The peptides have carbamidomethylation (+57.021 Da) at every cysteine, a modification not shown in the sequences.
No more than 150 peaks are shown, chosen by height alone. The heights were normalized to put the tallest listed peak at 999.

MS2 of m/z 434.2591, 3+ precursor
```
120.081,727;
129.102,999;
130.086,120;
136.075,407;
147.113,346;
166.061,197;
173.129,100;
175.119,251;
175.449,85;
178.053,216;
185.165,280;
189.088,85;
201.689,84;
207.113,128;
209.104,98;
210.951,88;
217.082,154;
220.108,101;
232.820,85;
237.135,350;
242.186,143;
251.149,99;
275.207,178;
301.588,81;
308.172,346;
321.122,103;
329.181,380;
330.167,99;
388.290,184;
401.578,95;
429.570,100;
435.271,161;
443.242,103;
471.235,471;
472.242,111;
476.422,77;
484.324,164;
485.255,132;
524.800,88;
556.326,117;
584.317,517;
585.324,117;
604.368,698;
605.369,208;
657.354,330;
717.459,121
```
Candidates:
* VHAYIISELKK	high
Monoisotopic mass: 1299.7551 Da | Precursor error: +0.3 ppm | Explained intensity: 54% | Bonds covered: 8 of 10 | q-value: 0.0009 | Precursor neutral mass: 1299.755 Da
Identified fragments:
y1	147.113
y2	275.207
y3	388.290
y5	604.368
y6	717.459
b2	237.135
b3	308.172
b4	471.235
b5	584.317
y1-H2O	129.102
y1-NH3	130.086
a4	443.242
a5	556.326
int. ISE	330.167
imm. Y	136.075
b4 iso1	472.242
b5 iso1	585.324
y5 iso1	605.369

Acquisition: Digestion was done with trypsin. Measurements were performed with Q Exactive HF as the instrument.